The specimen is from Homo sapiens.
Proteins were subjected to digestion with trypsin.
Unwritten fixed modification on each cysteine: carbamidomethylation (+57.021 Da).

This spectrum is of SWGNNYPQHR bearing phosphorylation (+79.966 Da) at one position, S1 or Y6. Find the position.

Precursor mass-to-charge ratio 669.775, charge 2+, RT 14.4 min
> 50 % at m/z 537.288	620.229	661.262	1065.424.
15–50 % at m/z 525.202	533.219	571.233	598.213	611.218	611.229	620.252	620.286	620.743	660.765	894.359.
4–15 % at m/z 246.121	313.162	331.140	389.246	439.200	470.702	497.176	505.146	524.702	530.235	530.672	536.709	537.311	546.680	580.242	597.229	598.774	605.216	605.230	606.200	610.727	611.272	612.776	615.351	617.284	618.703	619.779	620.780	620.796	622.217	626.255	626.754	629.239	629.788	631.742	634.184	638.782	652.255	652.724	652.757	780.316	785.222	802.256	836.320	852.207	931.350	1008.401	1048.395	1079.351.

Site assignment: Y6 (SWGNNY[Phospho]PQHR). The signal assigned to y8(2+) at 533.219, y6 at 894.359 and y8 at 1065.424 is compatible with Y6 and not with S1.

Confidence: confident, 99%
Matched peaks:
246.121  a2
331.140  b3
524.702  y8-NH3(2+)
525.202  y8-NH3(2+) isotope
533.219  y8(2+)
537.288  y4
620.780  precursor-H3PO4(2+)
626.255  y9(2+)
626.754  y9(2+) isotope
660.765  precursor-H2O(2+)
661.262  precursor-NH3(2+)
780.316  y5
785.222  b6-NH3
802.256  b6
894.359  y6
1008.401  y7
1048.395  y8-NH3
1065.424  y8